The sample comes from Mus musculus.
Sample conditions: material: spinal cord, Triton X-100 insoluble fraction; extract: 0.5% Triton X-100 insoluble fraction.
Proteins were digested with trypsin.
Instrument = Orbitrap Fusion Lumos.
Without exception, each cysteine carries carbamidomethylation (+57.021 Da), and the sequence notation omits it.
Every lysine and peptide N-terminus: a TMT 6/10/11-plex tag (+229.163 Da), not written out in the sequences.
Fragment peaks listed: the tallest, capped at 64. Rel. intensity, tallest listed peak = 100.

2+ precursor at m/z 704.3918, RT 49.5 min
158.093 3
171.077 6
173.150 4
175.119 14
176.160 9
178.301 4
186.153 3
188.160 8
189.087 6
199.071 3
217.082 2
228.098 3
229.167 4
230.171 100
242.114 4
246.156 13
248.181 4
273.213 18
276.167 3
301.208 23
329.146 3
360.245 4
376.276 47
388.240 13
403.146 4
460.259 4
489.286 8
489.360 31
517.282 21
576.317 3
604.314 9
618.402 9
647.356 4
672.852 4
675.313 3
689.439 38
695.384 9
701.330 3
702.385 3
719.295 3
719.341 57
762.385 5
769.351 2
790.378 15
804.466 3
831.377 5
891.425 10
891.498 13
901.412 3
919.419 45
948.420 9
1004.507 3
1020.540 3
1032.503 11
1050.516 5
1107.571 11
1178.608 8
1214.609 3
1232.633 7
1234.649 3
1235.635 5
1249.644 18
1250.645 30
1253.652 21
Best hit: ASESDAEIK, confident
Modifications: only the fixed ones | Calculated mass: 1406.7659 Da | Error: +2.3 ppm | Share of listed intensity explained: 70% | Backbone bonds with an ion: 8 of 8 | Organism: Mus musculus | Neutral mass: 1406.769 Da
Identified fragments: 230.171 is whole tag, 719.341 is b5, 376.276 is y1, 919.419 is b7, 689.439 is y4, 489.360 is y2, 301.208 is b1, 517.282 is b3, 273.213 is a1, 790.378 is b6, 891.498 is y6, 388.240 is b2, 1032.503 is b8, 1107.571 is y8, 891.425 is a7, 604.314 is b4, 618.402 is y3, 695.384 is parent-H2O^2+, 489.286 is a3, 189.087 is int SE-CO, 762.385 is a6, 403.146 is int ESDA, 360.245 is a2, 804.466 is y5, 701.330 is b5-H2O, 1004.507 is a8, 1020.540 is y7, 901.412 is b7-H2O, 199.071 is int SE-H2O, 576.317 is a4, 217.082 is int SE